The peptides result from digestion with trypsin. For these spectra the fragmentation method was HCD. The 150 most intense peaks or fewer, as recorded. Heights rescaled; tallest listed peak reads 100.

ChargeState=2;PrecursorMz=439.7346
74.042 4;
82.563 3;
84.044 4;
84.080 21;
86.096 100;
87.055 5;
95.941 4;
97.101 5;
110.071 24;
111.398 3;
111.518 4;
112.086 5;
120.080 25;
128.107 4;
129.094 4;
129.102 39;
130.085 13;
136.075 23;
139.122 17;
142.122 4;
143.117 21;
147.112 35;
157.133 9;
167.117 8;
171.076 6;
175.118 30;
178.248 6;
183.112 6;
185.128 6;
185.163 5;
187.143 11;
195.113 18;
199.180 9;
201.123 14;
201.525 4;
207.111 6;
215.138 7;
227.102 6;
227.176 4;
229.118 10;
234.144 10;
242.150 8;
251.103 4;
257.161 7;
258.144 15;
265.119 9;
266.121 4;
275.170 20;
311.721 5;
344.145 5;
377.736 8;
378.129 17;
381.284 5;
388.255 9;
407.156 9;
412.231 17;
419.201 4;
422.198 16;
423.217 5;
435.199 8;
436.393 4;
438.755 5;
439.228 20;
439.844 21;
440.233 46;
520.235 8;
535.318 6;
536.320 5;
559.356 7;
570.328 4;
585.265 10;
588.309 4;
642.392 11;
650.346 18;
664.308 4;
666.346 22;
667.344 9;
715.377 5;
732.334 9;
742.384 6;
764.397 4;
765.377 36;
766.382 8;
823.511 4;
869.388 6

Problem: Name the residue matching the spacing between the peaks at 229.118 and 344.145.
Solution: The gap is 115.027, which matches aspartate (D), residue mass 115.027.

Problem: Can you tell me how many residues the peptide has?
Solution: Length: 7 residues.

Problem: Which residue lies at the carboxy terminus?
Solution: K = lysine.

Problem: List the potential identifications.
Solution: IDDFIQK
Estimated probability: 0.99

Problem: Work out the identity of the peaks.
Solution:
84.04 Q-NH3 immonium
84.08 K-NH3 immonium
86.10 L/I immonium
120.08 F immonium
129.10 y1-H2O
130.09 y1-NH3
147.11 y1
201.12 a2
229.12 b2
257.16 y2-H2O
258.14 y2-NH3
275.17 y2
344.15 b3
378.13 int. DDF
388.26 y3
535.32 y4
650.35 y5
765.38 y6
766.38 y6 13C

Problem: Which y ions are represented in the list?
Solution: y1, y2, y3, y4, y5 and y6.

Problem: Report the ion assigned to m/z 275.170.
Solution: Identity of m/z 275.170: y2 - the last 2 residues (QK), charge 1+.